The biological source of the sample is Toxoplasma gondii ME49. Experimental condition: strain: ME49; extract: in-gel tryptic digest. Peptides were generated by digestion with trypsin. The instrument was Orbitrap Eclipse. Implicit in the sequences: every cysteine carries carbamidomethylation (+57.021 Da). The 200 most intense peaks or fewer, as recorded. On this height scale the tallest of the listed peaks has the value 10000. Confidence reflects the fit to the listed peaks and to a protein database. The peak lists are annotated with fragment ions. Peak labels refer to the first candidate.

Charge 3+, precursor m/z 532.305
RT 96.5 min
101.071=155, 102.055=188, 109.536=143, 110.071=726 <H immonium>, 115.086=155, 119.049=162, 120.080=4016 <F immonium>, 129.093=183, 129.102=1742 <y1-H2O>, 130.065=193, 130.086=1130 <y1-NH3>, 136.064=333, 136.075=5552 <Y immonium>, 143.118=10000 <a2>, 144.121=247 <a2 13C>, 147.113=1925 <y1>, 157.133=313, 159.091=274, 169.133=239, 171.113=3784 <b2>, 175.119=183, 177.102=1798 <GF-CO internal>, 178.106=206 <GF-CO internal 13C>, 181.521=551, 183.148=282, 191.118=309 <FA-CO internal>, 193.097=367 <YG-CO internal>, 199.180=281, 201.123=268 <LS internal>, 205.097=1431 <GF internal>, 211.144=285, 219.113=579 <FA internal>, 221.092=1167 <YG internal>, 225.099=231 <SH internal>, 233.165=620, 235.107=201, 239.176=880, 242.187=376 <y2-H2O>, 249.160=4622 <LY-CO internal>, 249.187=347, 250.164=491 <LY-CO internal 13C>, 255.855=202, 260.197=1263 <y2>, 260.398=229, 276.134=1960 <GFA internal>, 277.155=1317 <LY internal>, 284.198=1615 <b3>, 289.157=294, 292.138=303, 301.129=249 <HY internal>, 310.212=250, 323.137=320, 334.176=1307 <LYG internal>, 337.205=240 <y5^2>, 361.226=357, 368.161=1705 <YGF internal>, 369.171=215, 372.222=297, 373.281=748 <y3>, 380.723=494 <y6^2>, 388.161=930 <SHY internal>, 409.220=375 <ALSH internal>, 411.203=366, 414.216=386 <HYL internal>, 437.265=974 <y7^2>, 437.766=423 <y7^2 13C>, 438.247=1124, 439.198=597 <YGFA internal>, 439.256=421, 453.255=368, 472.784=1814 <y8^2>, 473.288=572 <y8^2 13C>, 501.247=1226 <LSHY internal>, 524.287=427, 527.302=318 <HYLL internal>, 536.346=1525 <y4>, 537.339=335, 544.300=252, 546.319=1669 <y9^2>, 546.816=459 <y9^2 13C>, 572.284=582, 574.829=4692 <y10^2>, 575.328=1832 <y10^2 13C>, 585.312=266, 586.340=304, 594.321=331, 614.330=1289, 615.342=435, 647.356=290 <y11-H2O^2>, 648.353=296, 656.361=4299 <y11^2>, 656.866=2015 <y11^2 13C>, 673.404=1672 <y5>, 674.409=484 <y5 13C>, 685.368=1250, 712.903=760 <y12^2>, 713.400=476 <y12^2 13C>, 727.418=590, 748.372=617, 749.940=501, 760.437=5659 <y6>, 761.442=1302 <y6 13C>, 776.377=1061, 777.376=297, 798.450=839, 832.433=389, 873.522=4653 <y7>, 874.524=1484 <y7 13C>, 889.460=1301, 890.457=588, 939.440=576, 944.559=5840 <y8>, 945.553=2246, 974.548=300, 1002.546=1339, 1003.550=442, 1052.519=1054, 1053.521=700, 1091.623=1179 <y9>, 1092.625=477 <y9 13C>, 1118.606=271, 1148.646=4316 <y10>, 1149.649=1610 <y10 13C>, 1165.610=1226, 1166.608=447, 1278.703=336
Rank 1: GLLYGFALSHYLLK
Estimated confidence: 99%
Not ruled out: none in contention
Molecular formula: C79H119N17O18 | Calculated monoisotopic mass: 1593.8919 Da | Bond coverage: 12 of 13 | Precursor neutral mass: 1593.893 Da | Order not shown by the fragments: G1-L2